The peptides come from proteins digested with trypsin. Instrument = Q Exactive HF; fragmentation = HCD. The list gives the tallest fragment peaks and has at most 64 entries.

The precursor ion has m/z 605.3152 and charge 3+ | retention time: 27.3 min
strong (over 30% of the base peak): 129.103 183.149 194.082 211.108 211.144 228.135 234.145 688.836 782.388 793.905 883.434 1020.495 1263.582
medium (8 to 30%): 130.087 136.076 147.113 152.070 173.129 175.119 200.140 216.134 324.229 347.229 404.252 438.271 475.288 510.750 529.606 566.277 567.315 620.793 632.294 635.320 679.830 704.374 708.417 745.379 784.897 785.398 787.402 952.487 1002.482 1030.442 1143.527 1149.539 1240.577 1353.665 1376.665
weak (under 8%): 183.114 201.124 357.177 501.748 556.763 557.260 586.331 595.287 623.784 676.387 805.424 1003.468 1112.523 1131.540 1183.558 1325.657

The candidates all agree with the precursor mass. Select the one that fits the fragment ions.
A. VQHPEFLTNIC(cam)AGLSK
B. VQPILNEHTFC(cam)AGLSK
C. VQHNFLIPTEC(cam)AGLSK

The answer is B.

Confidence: high, 99%
Peak identities:
- 129.103: y1-H2O
- 130.087: y1-NH3
- 147.113: y1
- 173.129: LS-CO internal
- 183.114: LS-H2O internal
- 183.149: PI-CO internal
- 200.140: a2
- 201.124: LS internal
- 211.108: b2-NH3
- 211.144: PI internal
- 216.134: y2-H2O
- 228.135: b2
- 234.145: y2
- 324.229: PIL internal
- 347.229: y3
- 357.177: LNE internal
- 404.252: y4
- 438.271: b4
- 475.288: y5
- 501.748: y9-H2O(2+)
- 510.750: y9(2+)
- 529.606: y14(3+)
- 567.315: PILNE internal
- 623.784: y11-NH3(2+)
- 632.294: y11(2+)
- 635.320: y6
- 679.830: y12-H2O(2+)
- 688.836: y12(2+)
- 704.374: PILNEH internal
- 745.379: y13(2+)
- 782.388: y7
- 784.897: y14-H2O(2+)
- 785.398: y14-NH3(2+)
- 793.905: y14(2+)
- 883.434: y8
- 1002.482: y9-H2O
- 1003.468: y9-NH3
- 1020.495: y9
- 1149.539: y10
- 1263.582: y11
- 1376.665: y12